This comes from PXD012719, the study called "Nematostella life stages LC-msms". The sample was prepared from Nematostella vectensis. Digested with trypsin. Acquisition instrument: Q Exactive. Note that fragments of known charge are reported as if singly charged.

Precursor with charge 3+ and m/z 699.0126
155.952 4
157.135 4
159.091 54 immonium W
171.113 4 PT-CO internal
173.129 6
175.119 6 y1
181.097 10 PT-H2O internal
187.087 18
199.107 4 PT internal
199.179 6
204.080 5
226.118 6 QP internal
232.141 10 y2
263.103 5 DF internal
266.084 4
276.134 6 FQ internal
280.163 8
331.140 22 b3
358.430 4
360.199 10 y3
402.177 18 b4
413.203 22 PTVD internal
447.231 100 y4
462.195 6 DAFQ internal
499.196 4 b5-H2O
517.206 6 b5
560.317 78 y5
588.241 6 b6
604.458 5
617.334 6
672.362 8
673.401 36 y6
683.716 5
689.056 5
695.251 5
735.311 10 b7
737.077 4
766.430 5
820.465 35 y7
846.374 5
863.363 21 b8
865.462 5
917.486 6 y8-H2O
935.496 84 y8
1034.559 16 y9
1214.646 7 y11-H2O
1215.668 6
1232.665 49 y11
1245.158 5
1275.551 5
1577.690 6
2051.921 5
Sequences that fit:
- SGWADAFQPTVDFLLSQGR, high, 99%
Modified residues: none
Chemical formula: C95H139N25O29
Intensity explained: 82%
Backbone bonds with an ion: 15 of 18
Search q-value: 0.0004
Source protein: Leukotriene A(4) hydrolase (NEMVEDRAFT_v1g247046, A7SS27)
Measured neutral mass: 2094.016 Da
Residues the ladder does not order: S1-W3, P9-T10